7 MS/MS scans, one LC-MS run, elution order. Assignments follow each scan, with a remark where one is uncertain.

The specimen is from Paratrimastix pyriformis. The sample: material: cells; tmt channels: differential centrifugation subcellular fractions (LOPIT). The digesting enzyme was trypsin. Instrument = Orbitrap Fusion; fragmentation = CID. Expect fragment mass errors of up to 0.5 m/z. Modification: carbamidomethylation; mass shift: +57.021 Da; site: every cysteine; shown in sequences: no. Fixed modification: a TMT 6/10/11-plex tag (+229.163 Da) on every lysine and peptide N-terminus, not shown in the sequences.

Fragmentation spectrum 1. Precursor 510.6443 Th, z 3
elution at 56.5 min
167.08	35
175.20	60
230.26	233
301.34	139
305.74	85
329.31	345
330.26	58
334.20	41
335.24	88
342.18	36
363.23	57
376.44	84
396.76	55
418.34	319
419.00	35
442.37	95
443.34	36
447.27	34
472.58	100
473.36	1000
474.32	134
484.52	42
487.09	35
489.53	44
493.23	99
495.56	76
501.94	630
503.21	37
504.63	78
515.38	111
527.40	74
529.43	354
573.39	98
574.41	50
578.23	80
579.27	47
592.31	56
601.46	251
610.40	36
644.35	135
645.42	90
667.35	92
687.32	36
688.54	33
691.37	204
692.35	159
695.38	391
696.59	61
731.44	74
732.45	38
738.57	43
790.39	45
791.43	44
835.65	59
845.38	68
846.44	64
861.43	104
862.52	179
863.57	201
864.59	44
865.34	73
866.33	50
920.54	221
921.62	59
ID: VPTPAPAGHPK, 99%
Fragment annotation: y2 = 473.36; b5 = 695.38; b9++ = 529.43; b1 = 329.31; y6++ = 418.34; y10++ = 601.46; b8 = 920.54; b7 = 863.57; a1 = 301.34; y2 13C = 474.32; y4 = 667.35; y8+++ = 335.24; y3++ = 305.74; b3 = 527.40; b8 13C = 921.62; y6 = 835.65; b6++ = 396.76; b7 13C = 864.59; y5 = 738.57; y4++ = 334.20; y3 = 610.40

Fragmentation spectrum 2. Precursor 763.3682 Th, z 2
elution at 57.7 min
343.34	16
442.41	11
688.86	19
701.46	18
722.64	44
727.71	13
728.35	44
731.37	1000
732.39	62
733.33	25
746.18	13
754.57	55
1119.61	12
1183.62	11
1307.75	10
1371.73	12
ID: LVNCM(ox)MYHGR, 30% or LVNCMM(ox)YHGR, 30% or anything else, 40%
Fragment annotation (top candidate): parent-H2O++ = 754.57; b1 = 343.34; b2 = 442.41

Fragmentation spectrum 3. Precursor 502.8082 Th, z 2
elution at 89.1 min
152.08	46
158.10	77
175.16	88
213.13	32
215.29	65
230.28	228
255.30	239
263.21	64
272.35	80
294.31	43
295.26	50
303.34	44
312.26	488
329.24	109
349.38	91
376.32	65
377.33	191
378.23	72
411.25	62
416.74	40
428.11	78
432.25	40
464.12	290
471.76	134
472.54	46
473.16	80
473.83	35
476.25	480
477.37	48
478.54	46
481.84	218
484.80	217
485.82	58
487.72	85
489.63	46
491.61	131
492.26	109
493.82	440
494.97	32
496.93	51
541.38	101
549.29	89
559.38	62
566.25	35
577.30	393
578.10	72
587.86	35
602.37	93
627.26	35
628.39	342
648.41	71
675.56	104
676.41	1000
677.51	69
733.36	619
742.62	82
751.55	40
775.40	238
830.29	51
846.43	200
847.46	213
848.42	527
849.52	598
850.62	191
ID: FSLVGPR, 99%
Fragment annotation: b4 = 676.41; b5 = 733.36; parent-H2O++ = 493.82; b3 = 577.30; y6 = 628.39; b2 = 464.12; b1 = 377.33; y3 = 329.24; y5 = 541.38; a1 = 349.38; a3 = 549.29; y1 = 175.16; y2 = 272.35; y1-NH3 = 158.10; b3 13C = 578.10; a4 = 648.41; b4 13C = 677.51; y4-NH3 = 411.25; b3-H2O = 559.38

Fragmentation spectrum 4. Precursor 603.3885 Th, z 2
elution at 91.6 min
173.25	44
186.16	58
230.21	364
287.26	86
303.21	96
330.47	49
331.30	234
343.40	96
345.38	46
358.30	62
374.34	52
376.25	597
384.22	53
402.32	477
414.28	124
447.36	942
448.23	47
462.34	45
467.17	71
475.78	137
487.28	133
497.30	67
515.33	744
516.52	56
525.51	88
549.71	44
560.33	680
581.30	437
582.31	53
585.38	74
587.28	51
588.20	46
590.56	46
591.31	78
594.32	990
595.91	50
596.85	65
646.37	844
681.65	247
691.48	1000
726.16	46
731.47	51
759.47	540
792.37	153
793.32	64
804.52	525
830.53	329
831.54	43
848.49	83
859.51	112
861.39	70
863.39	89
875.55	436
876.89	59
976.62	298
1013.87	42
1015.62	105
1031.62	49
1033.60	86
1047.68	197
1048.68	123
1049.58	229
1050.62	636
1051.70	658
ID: TALMIAK, 99%
Fragment annotation: y4 = 691.48; parent-H2O++ = 594.32; y2 = 447.36; b4 = 646.37; b3 = 515.33; y3 = 560.33; y1 = 376.25; b5 = 759.47; y5 = 804.52; b2 = 402.32; y6 = 875.55; b6 = 830.53; b1 = 331.30; a3 = 487.28; a1 = 303.21; b3-H2O = 497.30; y1-H2O = 358.30; b3 13C = 516.52; b2-H2O = 384.22; a2 = 374.34; a5 = 731.47; y2 13C = 448.23; b6 13C = 831.54

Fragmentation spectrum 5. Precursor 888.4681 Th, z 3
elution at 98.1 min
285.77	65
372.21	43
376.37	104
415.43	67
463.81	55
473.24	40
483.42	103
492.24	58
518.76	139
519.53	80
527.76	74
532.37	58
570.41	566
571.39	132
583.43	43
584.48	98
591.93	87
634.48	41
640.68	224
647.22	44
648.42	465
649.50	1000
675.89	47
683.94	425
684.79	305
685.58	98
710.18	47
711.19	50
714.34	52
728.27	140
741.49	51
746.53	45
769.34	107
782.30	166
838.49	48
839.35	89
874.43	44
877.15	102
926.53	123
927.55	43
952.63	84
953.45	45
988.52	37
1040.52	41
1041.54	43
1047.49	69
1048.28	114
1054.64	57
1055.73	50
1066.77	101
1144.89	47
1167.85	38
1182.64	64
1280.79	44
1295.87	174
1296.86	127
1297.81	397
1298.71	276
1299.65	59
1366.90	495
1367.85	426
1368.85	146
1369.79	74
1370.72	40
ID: GQPAGELTAQIAPCNPDGSPPK, 99%
Fragment annotation: y10++ = 649.50; y3 = 570.41; b12 = 1366.90; b11++ = 648.42; b12 13C = 1367.85; b12++ = 683.94; y10 = 1297.81; y10 13C = 1298.71; b11 = 1295.87; y3 13C = 571.39; b11 13C = 1296.86; y7 = 926.53; y1 = 376.37; b10++ or y9-H2O++ = 591.93; b9 = 1054.64; b21++ = 1144.89; y10-NH3 = 1280.79; b4 = 583.43; y7 13C = 927.55

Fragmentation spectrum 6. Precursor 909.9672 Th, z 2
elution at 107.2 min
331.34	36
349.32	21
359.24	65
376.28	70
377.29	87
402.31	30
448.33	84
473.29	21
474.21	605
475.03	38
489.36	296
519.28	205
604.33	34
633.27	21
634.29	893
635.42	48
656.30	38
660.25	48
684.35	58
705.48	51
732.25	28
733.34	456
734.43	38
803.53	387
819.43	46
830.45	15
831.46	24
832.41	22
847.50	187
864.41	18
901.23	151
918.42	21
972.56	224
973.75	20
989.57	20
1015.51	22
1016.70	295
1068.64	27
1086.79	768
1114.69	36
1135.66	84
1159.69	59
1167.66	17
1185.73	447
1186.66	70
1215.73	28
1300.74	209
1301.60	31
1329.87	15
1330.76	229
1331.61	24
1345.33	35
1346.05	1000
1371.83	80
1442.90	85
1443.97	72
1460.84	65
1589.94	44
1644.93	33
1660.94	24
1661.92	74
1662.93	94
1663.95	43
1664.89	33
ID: EDPIYPAVADCALR, 95%
Fragment annotation: y5 = 634.29; b2 = 474.21; b9 = 1185.73; y9 = 972.56; b10 = 1300.74; y4 = 519.28; b5 = 847.50; parent-H2O++ = 901.23; y13-H2O or b11-H2O = 1442.90; y10 = 1135.66; b9 13C = 1186.66; b4 = 684.35; y6 = 705.48; y5 13C = 635.42; a5 = 819.43; b2 13C = 475.03; a1 = 331.34; b8 = 1114.69; b13 = 1644.93; b10 13C = 1301.60; b7 = 1015.51; y9 13C = 973.75; b9-H2O = 1167.66; b5-NH3 = 830.45

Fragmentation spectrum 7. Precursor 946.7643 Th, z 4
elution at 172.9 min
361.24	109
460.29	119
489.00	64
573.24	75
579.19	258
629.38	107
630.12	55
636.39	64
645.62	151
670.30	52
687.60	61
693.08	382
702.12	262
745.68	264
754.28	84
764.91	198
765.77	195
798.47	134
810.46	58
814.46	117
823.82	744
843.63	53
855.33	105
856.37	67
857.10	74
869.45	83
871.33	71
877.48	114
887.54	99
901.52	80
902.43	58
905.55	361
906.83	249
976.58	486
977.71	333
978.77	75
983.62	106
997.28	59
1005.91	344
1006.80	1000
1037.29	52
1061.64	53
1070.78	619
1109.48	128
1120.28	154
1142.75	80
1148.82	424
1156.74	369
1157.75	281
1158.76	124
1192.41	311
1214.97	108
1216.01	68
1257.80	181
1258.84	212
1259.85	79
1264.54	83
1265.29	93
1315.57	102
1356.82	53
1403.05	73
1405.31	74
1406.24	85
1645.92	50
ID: GLFGTTVAPDTLSGVQPMAGGQLVTPSASGALLVWR, 90%
Fragment annotation: b15++ = 823.82; b8 = 976.58; y11 = 1156.74; b7 = 905.55; y20++ = 1005.91; b8 13C = 977.71; y11 13C = 1157.75; b13++ = 745.68; b12++ = 702.12; y11++ = 579.19; y12 = 1257.80; b11++ = 645.62; y3 = 460.29; y7 = 814.46; a7 = 877.48; y2 = 361.24; b23++ = 1214.97; y12++ = 629.38; b7-H2O or b16++ = 887.54; b24++ = 1264.54; y8 = 901.52; y4 = 573.24; b12 = 1403.05; b8++ = 489.00; b5-H2O = 687.60; y20-H2O++ = 997.28; y8 13C = 902.43; y13 = 1356.82; b19++ = 1037.29; b15 = 1645.92